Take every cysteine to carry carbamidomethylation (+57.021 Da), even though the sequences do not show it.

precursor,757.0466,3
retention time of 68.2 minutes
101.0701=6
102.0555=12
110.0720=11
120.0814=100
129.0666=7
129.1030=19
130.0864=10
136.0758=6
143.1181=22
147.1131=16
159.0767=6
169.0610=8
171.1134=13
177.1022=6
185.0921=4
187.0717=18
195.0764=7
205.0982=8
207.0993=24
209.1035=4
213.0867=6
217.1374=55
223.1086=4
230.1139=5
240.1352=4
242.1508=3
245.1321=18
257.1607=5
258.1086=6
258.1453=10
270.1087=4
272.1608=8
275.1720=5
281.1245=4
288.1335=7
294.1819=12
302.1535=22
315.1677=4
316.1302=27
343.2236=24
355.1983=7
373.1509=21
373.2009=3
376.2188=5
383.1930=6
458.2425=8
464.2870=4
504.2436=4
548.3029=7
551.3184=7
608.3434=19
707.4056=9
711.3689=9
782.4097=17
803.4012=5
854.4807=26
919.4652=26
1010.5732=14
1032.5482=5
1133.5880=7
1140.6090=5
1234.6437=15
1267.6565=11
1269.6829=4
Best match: EGFGIETGLMTTIHAYTATQK
Confidence: 0.99
Modifications: none; Intensity explained: 57%; Backbone bonds with an ion: 12 of 20; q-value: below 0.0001; Measured neutral mass: 2268.118 Da; Order taken from the database: E1-G2, F3-I5, E6-M10, T17-A18
Marked peaks: 101.0701 (immonium Q), 102.0555 (a1), 110.0720 (immonium H), 120.0814 (immonium F), 129.1030 (y1-H2O), 130.0864 (y1-NH3), 136.0758 (immonium Y), 143.1181 (internal GI-CO), 147.1131 (y1), 159.0767 (a2), 169.0610 (b2-H2O), 171.1134 (internal GI), 177.1022 (internal GF-CO), 187.0717 (b2), 205.0982 (internal GF), 209.1035 (internal HA), 230.1139 (internal TQ), 257.1607 (y2-H2O), 258.1453 (y2-NH3), 272.1608 (internal TGL), 275.1720 (y2), 316.1302 (b3-H2O), 373.1509 (b4-H2O), 376.2188 (y3), 383.1930 (y7-NH3(2+)), 504.2436 (b5), 548.3029 (y5), 711.3689 (y6), 782.4097 (y7), 919.4652 (y8), 1032.5482 (y9), 1133.5880 (y10), 1234.6437 (y11)
Apparently also in the isolation window: MLGAEGVFVGSGIFK, 2+, precursor 756.40. Ions: 245.1321 (b2), 294.1819 (y2), 302.1535 (b3), 464.2870 (y4), 551.3184 (y5), 608.3434 (y6), 707.4056 (y7), 854.4807 (y8), 1010.5732 (y10)

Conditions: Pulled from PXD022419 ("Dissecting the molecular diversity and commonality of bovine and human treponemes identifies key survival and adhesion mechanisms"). Sample details: material: cell pellet. enzyme=trypsin. Spectra were acquired on Q Exactive.